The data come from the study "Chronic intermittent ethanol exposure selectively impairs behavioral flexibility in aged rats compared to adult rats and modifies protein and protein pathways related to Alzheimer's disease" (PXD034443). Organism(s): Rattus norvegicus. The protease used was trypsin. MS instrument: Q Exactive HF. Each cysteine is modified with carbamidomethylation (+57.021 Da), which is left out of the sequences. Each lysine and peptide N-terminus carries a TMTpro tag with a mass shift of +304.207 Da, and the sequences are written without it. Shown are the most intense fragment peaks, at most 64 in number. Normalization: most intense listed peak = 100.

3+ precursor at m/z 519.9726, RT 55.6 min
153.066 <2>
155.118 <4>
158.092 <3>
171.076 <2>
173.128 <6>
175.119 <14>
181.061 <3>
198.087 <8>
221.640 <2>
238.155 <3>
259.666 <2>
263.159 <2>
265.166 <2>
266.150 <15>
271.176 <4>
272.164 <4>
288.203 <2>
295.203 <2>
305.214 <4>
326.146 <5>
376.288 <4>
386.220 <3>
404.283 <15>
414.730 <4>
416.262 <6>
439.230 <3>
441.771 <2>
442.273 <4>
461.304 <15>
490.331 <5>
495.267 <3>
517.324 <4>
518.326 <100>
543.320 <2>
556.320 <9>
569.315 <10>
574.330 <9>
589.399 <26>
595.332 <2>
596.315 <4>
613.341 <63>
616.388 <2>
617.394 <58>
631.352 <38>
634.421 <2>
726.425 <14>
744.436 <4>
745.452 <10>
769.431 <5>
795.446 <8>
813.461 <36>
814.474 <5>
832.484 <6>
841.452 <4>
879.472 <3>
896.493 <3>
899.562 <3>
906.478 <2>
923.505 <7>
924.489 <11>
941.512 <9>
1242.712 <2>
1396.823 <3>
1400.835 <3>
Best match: unidentified
Measured neutral mass: 1556.896 Da